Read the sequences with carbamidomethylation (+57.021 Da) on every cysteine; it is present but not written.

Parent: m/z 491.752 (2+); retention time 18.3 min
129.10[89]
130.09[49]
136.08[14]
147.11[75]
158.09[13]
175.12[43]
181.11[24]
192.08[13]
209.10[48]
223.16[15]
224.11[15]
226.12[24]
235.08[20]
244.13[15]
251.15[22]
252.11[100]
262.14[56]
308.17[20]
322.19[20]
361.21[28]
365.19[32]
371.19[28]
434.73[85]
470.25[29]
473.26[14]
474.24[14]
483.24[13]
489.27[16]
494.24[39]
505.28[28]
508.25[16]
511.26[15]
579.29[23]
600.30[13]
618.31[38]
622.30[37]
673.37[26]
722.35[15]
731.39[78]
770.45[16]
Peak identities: 147.11 = y1 +K, 262.14 = y2 +D, 361.21 = y3 +V, 489.27 = y4 +Q, 618.31 = y5 +E, 731.39 = y6 +L, 434.73 = y7++ +H, 252.11 = b2 +(carb)-AH, 365.19 = b3 +L, 494.24 = b4 +E, 622.30 = b5 +Q, 129.10 = y1-H2O, 130.09 = y1-NH3, 244.13 = y2-H2O, 600.30 = y5-H2O, 224.11 = a2, 483.24 = precursor-NH3++, 223.16 = internal HL-CO, 251.15 = internal HL, 371.19 = internal LEQ, 508.25 = internal HLEQ
Ranked matches:
  (carb)-AHLEQVDK	0.99
Modified residues: carbamylation on the N-terminus; Monoisotopic mass: 981.4880 Da; Intensity explained: 67%; Source protein: RING finger protein unkempt homolog (UNK, Q9C0B0); Residues: 752-759; Species: Homo sapiens; Order not fixed by the main ion series: none

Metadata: The sample material stems from Homo sapiens. Experimental condition: clinical group: histologically normal; time: adult; material: CD4+ T cells; extract: basic reversed-phase peptide fractionation; method: basic reversed-phase fractionation, LTQ Orbitrap Elite; fraction: 04. Protein digestion was performed with trypsin. The method of fragmentation was HCD.